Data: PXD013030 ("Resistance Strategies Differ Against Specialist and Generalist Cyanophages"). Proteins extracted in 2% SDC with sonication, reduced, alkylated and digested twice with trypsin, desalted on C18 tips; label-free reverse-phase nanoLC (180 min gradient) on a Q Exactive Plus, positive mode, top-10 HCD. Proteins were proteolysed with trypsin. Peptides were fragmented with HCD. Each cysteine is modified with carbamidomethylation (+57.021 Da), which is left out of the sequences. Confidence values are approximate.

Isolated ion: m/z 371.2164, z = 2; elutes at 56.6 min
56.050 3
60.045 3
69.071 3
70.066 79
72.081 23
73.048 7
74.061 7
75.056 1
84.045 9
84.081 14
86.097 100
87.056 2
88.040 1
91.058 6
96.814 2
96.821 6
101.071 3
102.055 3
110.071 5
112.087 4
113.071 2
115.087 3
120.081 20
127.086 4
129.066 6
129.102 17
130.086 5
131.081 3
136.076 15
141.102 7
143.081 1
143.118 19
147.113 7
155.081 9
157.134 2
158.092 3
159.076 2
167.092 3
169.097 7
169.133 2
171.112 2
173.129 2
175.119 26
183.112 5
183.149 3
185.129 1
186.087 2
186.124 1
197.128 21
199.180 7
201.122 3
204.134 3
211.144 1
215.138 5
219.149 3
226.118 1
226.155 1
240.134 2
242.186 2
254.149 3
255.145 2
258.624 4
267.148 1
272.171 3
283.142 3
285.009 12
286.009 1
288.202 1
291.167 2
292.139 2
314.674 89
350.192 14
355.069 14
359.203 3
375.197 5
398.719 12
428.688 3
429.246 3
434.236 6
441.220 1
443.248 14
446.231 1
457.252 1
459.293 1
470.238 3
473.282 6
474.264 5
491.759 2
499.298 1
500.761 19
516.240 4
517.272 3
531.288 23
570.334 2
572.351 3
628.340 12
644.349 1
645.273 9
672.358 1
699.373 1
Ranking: {"IPGVAER": 0.95}
Calculated monoisotopic mass: 740.4181 Da
Precursor mass error: +0.2 ppm
Bond coverage: 5 of 6
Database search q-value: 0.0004
Observed mass: 740.418 Da
Stretches of unproven order: A5-E6
Fragment matches: imm(L/I) 86.097, y6++ 314.674, imm(P) 70.066, y1 175.119, y5 531.288, imm(V) 72.081, VA-CO internal 143.118, y6 628.340, imm(E-H2O) 84.045, PG internal 155.081, y3 375.197, y4 474.264, PG-CO internal 127.086, imm(R-NH3) 112.087, imm(E) 102.055, a2 183.149, PGV internal 254.149, y1-NH3 158.092, VA internal 171.112, b2 211.144